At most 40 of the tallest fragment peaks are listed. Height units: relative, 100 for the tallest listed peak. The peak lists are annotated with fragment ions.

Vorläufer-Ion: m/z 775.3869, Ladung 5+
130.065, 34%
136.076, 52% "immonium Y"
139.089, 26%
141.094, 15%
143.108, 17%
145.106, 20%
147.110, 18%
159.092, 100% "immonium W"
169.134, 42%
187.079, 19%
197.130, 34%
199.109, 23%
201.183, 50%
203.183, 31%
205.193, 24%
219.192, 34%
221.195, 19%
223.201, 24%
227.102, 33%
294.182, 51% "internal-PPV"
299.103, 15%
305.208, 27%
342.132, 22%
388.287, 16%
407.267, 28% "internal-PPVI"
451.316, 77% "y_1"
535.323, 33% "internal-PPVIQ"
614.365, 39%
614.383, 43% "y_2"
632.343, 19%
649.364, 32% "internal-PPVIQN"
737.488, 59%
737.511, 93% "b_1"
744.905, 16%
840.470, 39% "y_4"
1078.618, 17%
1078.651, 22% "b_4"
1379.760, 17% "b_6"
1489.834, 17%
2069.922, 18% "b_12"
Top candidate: [+304.2054]-K[+304.2054]PEDWDEEMDGEWEPPVIQNPEYK[+304.2054]
Confidence: strong, 90%
Elemental formula: C153[13C]21H258N39[15N]3O55S | Calculated mass: 3871.9019 Da | Precursor error: -1.0 ppm | Matched intensity: 46% | Bonds covered: 7 of 23 | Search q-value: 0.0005 | Protein match: Calreticulin (CALR, A0ABI8ARZ6) | Order not shown by the fragments: P2-D4, W5-D6, E7-E12, W13-N20, P21-E22

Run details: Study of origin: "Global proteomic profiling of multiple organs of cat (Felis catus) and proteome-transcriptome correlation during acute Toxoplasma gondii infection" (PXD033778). The sample was obtained from Felis catus. Recorded for this sample: time: 7 days post-infection. The peptides come from proteins digested with trypsin. Mass spectrometer: TripleTOF 5600.